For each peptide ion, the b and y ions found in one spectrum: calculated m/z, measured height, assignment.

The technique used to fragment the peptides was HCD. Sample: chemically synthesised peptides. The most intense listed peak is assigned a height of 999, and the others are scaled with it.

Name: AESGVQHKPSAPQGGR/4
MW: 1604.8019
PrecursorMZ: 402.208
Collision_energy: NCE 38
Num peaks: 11
175.119 281 y1
201.087 376 b2
232.140 74 y2
257.640 637 y5++
289.162 999 y3
417.220 871 y4
514.273 962 y5
585.310 68 y6
672.342 158 y7
769.395 925 y8
897.490 76 y9

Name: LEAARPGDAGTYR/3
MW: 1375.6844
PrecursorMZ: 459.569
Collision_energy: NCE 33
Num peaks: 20
175.119 76 y1
220.119 1 y3++
243.134 108 b2
314.171 5 b3
338.182 10 y2
418.698 39 y8++
439.230 8 y3
496.251 23 y4
496.749 27 y9++
532.268 91 y10++
541.309 2 b5
567.289 182 y5
567.786 999 y11++
601.794 2 b12++
632.307 572 y12++
682.315 8 y6
695.383 1 b7
739.337 11 y7
810.410 3 b8
836.390 118 y8

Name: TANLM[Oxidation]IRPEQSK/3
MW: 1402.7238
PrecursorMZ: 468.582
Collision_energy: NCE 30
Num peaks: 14
147.113 136 y1
173.092 254 b2
234.145 72 y2
287.135 33 b3
429.246 48 y7++
491.246 23 y4
502.763 130 y8++
559.305 240 y9++
588.299 82 y5
616.327 999 y10++
651.845 337 y11++
744.400 33 y6
857.484 39 y7
1004.519 49 y8

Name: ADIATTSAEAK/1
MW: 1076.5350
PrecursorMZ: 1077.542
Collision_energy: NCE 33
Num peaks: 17
147.113 185 y1
187.071 71 b2
218.150 582 y2
300.155 999 b3
347.193 285 y3
371.193 538 b4
418.230 700 y4
472.240 416 b5
505.262 980 y5
573.288 97 b6
606.309 844 y6
660.320 92 b7
707.357 736 y7
731.357 82 b8
778.394 313 y8
860.400 147 b9
891.478 296 y9

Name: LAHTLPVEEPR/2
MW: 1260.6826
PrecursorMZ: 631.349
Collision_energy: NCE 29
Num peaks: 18
175.119 36 y1
185.128 45 b2
272.172 325 y2
322.187 241 b3
363.693 9 y6++
401.214 44 y3
420.235 3 y7++
423.235 182 b4
536.319 170 b5
539.288 497 y9++
574.807 79 y10++
629.325 19 y5
726.378 999 y6
839.462 292 y7
861.483 12 b8
940.510 463 y8
990.525 35 b9
1077.569 43 y9